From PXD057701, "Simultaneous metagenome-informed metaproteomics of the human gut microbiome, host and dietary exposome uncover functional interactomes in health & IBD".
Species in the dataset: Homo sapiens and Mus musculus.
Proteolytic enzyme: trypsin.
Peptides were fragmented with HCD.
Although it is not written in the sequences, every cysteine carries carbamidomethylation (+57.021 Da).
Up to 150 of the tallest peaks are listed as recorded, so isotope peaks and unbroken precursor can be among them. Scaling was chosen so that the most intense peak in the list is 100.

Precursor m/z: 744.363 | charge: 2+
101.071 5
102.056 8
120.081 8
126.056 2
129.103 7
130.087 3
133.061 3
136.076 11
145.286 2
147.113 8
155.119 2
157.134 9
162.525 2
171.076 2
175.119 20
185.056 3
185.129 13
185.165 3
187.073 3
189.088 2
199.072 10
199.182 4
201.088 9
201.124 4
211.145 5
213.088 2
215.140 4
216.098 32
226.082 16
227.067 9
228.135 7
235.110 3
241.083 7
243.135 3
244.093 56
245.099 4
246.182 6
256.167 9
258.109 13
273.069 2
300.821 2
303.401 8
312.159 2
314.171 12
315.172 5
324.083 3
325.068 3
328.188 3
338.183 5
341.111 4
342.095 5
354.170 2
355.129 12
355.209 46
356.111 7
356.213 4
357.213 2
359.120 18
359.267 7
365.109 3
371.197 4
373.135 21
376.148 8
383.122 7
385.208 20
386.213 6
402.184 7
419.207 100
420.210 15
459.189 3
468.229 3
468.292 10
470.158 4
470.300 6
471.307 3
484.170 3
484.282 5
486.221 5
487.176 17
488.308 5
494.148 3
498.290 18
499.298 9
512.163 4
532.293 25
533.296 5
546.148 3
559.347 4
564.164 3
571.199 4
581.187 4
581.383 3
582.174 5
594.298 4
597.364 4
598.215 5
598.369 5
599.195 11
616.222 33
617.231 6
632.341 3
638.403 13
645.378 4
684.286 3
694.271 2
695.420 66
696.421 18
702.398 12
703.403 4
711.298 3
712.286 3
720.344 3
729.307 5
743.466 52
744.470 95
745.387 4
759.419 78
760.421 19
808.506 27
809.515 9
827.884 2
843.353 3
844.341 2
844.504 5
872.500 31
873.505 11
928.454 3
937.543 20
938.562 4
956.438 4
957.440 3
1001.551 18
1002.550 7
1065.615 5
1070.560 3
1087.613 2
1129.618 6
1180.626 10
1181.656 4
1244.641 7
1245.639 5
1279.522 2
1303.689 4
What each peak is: y1 175.119; y3 419.207; y4 532.293; y5 645.378; y6 702.398; y7 759.419; y8 872.500; y9 1001.551; y10 1129.618; y11 1244.641; b2 244.093; b3 359.120; b4 487.176; b5 616.222; b6 729.307; b8 843.353; b9 956.438; y3-CH4SO 355.209; y3-NH3 402.184; y4-CH4SO 468.292; y6-CH4SO 638.403; y7-CH4SO 695.420; y8-CH4SO 808.506; y9-CH4SO 937.543; y10-CH4SO 1065.615; b2-H2O 226.082; b2-NH3 227.067; b3-H2O 341.111; b3-NH3 342.095; b4-NH3 470.158; b5-H2O 598.215; b5-NH3 599.195; b6-H2O 711.298; b6-NH3 712.286; a2 216.098; internal IP 211.145; internal EI-CO 215.140; internal IGG 228.135; internal EI 243.135; internal QE 258.109; internal EDQ 373.135; internal DQEI 486.221; imm(Q) 101.071; imm(E) 102.056; b2 isotope 245.099; y3-CH4SO isotope 356.213; y3-CH4SO 2nd isotope 357.213; y3 isotope 420.210; y4 isotope 533.296; b5 isotope 617.231; y7-CH4SO isotope 696.421; y6 isotope 703.403; y7 isotope 760.421; y8-CH4SO isotope 809.515; y8 isotope 873.505; b9 isotope 957.440; y9 isotope 1002.550; y11 isotope 1245.639
Ranking:
- NEDQEIGGIIPM(+15.99)R (0.99)
Monoisotopic mass: 1486.7086 Da
Intensity explained: 62%
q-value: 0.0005
Species: Mus musculus
Measured neutral mass: 1486.711 Da